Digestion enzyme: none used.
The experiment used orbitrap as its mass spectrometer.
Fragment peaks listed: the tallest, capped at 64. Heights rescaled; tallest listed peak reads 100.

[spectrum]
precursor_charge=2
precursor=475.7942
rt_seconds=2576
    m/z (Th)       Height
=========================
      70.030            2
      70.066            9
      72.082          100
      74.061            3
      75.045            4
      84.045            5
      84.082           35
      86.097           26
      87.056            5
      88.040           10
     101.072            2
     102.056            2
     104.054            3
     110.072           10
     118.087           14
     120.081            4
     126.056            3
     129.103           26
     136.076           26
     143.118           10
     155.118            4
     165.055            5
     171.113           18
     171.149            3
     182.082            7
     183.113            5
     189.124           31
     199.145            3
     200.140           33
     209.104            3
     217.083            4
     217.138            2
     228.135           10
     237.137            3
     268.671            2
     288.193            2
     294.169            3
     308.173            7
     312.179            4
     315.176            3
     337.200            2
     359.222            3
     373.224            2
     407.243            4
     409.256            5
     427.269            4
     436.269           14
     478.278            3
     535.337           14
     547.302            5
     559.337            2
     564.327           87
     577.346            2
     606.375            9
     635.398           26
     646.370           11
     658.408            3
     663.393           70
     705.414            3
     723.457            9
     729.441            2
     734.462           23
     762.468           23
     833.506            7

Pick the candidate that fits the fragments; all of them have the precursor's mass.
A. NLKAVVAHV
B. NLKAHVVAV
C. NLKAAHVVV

Option B.

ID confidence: 99%
Fragment assignments: imm V (72.082), imm K-NH3 (84.082), imm L/I (86.097), a1 (87.056), imm H (110.072), y1 (118.087), y2-H2O (171.113), internal VV-CO (171.149), y2 (189.124), internal VV (199.145), a2 (200.140), internal AH (209.104), b2 (228.135), internal HV (237.137), y3 (288.193), internal AHV (308.173), internal KAH (337.200), b7-NH3++ (373.224), internal AHVV (407.243), b4-H2O (409.256), b4 (427.269), internal KAHV (436.269), b5-NH3 (547.302), b5 (564.327), a6 (635.398), b6-NH3 (646.370), b6 (663.393), y7 (723.457), b7 (762.468), b8 (833.506)